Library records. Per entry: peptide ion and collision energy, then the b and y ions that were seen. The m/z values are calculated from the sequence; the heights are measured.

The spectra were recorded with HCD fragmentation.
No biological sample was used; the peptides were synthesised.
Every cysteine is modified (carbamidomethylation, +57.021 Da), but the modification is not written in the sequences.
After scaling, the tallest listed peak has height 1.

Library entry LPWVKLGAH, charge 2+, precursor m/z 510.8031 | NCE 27
156.077 0.220 y1+
211.144 0.080 b2+
227.114 0.010 y2+
284.135 0.060 y3+
397.223 0.100 b3+
405.735 0.150 y7++
454.261 1.000 y8++
496.292 0.030 b4+
525.314 0.090 y5+
624.387 0.150 b5+
737.471 0.010 b6+
810.462 0.240 y7+
865.529 0.050 b8+
907.515 0.050 y8+

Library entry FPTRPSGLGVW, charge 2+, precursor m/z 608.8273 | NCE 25
205.097 0.860 y1+
245.128 0.040 b2+
304.166 0.110 y2+
346.176 0.010 b3+
361.187 0.030 y3+
428.737 0.030 b8++
457.248 0.240 b9++
502.277 0.090 b4+
506.782 0.550 b10++
535.293 0.220 y10++
686.362 0.020 b6+
715.377 0.060 y7+
743.383 0.030 b7+
856.468 0.160 b8+
871.478 0.030 y8+
913.489 0.430 b9+
972.526 0.110 y9+
1012.557 1.000 b10+
1069.579 0.050 y10+

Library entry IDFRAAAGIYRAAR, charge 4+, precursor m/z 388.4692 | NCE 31
175.119 0.050 y1+
229.118 0.010 b2+
317.193 0.020 y3+
392.563 0.020 y11+++
403.735 0.030 y7++
435.907 0.030 b12+++
439.254 0.050 y8++
441.586 1.000 y12+++
459.586 0.020 b13+++
474.772 0.040 y9++
479.928 0.880 y13+++
510.291 0.150 y10++
802.421 0.020 b8+

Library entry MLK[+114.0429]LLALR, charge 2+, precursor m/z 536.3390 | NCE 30
175.119 0.170 y1+
245.132 0.170 b2+
288.203 0.120 y2+
359.240 0.340 y3+
414.277 0.400 y6++
470.819 0.400 y7++
472.324 0.430 y4+
487.270 0.390 b3+
585.408 0.900 y5+
600.354 0.120 b4+
713.438 0.080 b5+
784.475 0.040 b6+
827.546 1.000 y6+
897.559 0.020 b7+
940.630 0.190 y7+

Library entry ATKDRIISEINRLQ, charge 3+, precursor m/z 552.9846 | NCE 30
147.076 0.440 y1+
173.092 0.180 b2+
260.160 0.050 y2+
286.661 0.080 b5++
322.198 0.050 y5++
343.203 0.190 b6++
399.745 0.210 b7++
443.261 0.060 b8++
507.783 0.170 b9++
530.305 0.420 y4+
572.315 0.050 b5+
621.370 0.180 y10++
643.389 0.320 y5+
678.883 0.600 y11++
685.399 0.110 b6+
699.397 0.050 b12++
742.931 1.000 y12++
755.939 0.120 b13++
772.431 0.170 y6+
793.455 0.200 y13++
798.483 0.120 b7+
859.463 0.470 y7+
1014.558 0.080 b9+

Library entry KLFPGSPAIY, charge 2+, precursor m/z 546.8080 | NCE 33
182.081 0.640 y1+
242.186 0.020 b2+
295.165 0.230 y2+
315.684 0.010 b6++
364.211 0.030 b7++
389.255 0.160 b3+
399.729 0.020 b8++
463.255 0.090 y4+
543.329 0.020 b5+
630.361 0.250 b6+
704.361 0.110 y7+
727.414 0.010 b7+
798.451 1.000 b8+
851.430 0.010 y8+
911.535 0.330 b9+

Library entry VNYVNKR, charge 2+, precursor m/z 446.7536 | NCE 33
175.119 0.670 y1+
214.119 0.370 b2+
258.666 0.020 y4++
303.214 0.060 y2+
340.198 0.190 y5++
377.182 0.120 b3+
397.219 0.280 y6++
417.257 0.480 y3+
516.325 0.580 y4+
679.389 1.000 y5+
793.432 0.720 y6+

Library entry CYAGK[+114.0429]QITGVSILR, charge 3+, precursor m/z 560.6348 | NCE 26
175.119 0.060 y1+
288.203 0.040 y2+
324.101 0.200 b2+
347.652 0.030 b5++
373.232 0.090 y7++
395.138 0.130 b3+
401.287 0.040 y3+
411.682 0.170 b6++
452.160 0.040 b4+
468.224 0.170 b7++
488.319 0.350 y4+
518.748 0.120 b8++
547.258 0.030 b9++
587.388 0.140 y5+
614.872 0.040 y10++
643.383 0.140 y11++
644.409 0.850 y6+
678.902 0.360 y12++
694.298 0.040 b5+
745.457 1.000 y7+
760.433 0.070 y13++
822.356 0.160 b6+
858.541 0.190 y8+
935.440 0.100 b7+
986.599 0.070 y9+

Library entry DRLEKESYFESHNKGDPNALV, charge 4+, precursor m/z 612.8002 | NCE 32
118.086 0.925 y1+
231.170 0.837 y2+
272.135 0.100 b2+
302.207 0.012 y3+
385.219 0.062 b3+
386.203 0.288 b6++
407.227 0.012 y8++
429.719 0.162 b7++
507.904 0.062 b12+++
511.251 0.137 b8++
513.303 0.012 y5+
514.262 0.413 b4+
545.918 0.062 b13+++
576.294 0.038 y11++
584.785 0.088 b9++
588.616 0.038 b14+++
607.624 0.062 b15+++
640.815 0.025 y12++
642.357 0.188 b5+
645.646 0.012 y17+++
645.966 0.475 b16+++
649.307 0.300 b10++
678.317 0.225 b17+++
692.823 0.062 b11++
714.349 0.025 y13++
716.331 0.650 b18+++
740.010 1.000 b19+++
761.352 0.125 b12++
771.400 0.088 b6+
777.705 0.050 b20+++
778.389 0.062 y20+++
818.374 0.125 b13++
858.432 0.038 b7+
882.421 0.050 b14++
910.932 0.038 b15++
968.445 0.337 b16++
1016.972 0.038 b17++
1021.495 0.038 b8+
1073.993 0.025 b18++
1109.512 0.050 b19++

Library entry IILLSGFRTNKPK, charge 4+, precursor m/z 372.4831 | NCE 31
147.113 0.220 y1+
227.175 0.580 b2+
244.166 0.840 y2+
294.179 0.010 y5++
340.259 0.140 b3+
372.230 0.190 y6++
445.764 0.080 y7++
474.275 0.270 y8++
517.791 1.000 y9++
574.333 0.680 y10++
587.351 0.030 y5+
622.380 0.040 b11++
630.875 0.170 y11++
947.542 0.030 y8+
1034.574 0.060 y9+

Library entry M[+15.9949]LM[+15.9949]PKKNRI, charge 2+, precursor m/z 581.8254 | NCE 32
261.127 0.260 b2+
378.248 0.120 y6++
402.246 0.080 y3+
408.162 0.110 b3+
451.766 0.200 y7++
508.308 0.040 y8++
516.278 0.060 b8++
530.341 0.110 y4+
658.436 0.030 y5+
755.489 1.000 y6+
902.524 0.150 y7+

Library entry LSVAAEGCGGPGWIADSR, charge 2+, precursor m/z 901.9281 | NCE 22
262.151 0.110 y2+
377.178 0.060 y3+
448.215 0.150 y4+
561.299 0.160 y5+
571.309 0.050 b6+
716.817 0.040 y14++
752.336 0.160 y15++
788.361 0.040 b8+
801.870 0.100 y16++
901.453 1.000 y8+
958.474 0.090 y9+
1015.496 0.240 y10+
1175.526 0.110 y11+
1232.548 0.320 y12+
1242.557 0.050 b13+
1355.641 0.080 b14+
1361.590 0.200 y13+
1432.627 0.150 y14+
1503.665 0.070 y15+
1541.705 0.040 b16+

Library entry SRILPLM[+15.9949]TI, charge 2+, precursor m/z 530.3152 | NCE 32
132.102 0.110 y1+
233.150 0.440 y2+
235.658 0.010 b4++
244.140 0.070 b2+
284.184 0.260 b5++
340.726 0.050 b6++
357.224 0.080 b3+
380.185 0.050 y3+
414.244 0.130 b7++
464.768 0.030 b8++
470.309 0.800 b4+
567.361 0.050 b5+
590.322 0.100 y5+
680.445 1.000 b6+
827.481 0.410 b7+
928.528 0.070 b8+

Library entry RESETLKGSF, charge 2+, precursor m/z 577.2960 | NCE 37
166.086 0.370 y1+
253.118 0.170 y2+
286.151 0.030 b2+
310.140 0.030 y3+
373.183 0.020 b3+
422.730 0.020 b7++
438.235 0.220 y4+
451.241 0.390 b8++
494.757 0.320 b9++
502.226 0.240 b4+
551.319 0.020 y5+
603.273 0.650 b5+
716.357 1.000 b6+
844.452 0.380 b7+
901.474 0.070 b8+
988.506 0.010 b9+